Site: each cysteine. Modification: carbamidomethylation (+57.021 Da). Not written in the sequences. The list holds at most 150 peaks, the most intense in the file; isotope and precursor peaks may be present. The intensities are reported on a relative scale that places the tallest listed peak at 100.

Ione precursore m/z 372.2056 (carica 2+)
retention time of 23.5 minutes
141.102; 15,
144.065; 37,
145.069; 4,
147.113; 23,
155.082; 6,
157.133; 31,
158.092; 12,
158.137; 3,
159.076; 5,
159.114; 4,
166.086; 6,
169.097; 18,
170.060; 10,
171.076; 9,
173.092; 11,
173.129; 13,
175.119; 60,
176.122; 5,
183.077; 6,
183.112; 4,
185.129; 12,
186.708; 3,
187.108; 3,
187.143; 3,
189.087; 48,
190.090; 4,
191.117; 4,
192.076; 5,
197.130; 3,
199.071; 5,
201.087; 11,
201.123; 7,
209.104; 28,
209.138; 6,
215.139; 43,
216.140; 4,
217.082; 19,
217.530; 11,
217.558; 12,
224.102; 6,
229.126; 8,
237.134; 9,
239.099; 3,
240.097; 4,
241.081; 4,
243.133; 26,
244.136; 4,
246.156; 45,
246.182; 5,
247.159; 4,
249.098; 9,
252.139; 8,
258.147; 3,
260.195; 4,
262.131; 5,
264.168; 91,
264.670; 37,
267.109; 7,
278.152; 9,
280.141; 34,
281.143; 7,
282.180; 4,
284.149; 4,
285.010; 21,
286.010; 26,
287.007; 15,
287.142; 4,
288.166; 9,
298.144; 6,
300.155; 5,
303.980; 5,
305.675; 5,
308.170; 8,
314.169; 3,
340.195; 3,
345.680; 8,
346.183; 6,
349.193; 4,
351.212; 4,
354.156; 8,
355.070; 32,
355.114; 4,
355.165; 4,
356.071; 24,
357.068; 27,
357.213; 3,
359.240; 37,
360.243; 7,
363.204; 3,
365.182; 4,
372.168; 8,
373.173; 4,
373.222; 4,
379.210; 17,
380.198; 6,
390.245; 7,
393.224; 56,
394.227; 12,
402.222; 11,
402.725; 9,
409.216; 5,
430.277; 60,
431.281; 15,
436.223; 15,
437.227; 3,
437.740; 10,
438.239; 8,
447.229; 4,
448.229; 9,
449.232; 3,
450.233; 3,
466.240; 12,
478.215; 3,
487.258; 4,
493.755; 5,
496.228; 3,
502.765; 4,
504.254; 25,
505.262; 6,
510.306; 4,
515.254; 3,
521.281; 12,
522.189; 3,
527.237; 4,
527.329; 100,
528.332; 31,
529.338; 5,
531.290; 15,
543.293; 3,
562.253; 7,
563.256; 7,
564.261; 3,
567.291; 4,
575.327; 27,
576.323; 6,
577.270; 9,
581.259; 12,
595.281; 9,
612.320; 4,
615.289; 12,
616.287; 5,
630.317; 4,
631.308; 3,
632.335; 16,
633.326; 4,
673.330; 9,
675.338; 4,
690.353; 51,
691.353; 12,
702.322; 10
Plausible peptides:
* DTPALAR, probability 95%
Mods: none
Chemical formula: C31H54N10O11
Calculated monoisotopic mass: 742.3974 Da
Precursor mass error: -0.9 ppm
Backbone bonds with an ion: 5 of 6
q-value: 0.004
Precursor neutral mass: 742.397 Da
Stretches of unproven order: D1-T2
Peak identities: y1-NH3 (158.092); y1 (175.119); y1 isotope (176.122); a2 (189.087); a2 isotope (190.090); b2-H2O (199.071); b2 (217.082); y2-NH3 (229.126); y2 (246.156); y2 isotope (247.159); y5 2+ (264.168); y5 2+ isotope (264.670); internal PAL (282.180); y3 (359.240); y3 isotope (360.243); parent-H2O 2+ (363.204); y4 (430.277); y4 isotope (431.281); y5-NH3 (510.306); y5 (527.329); y5 isotope (528.332); y5 2nd isotope (529.338)

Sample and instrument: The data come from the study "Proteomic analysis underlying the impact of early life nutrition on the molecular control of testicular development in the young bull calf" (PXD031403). The sample was obtained from Bos taurus. Experimental condition: material: testes parenchyma. Digestion was done with trypsin. Spectra were acquired by HCD fragmentation; the instrument was Q Exactive.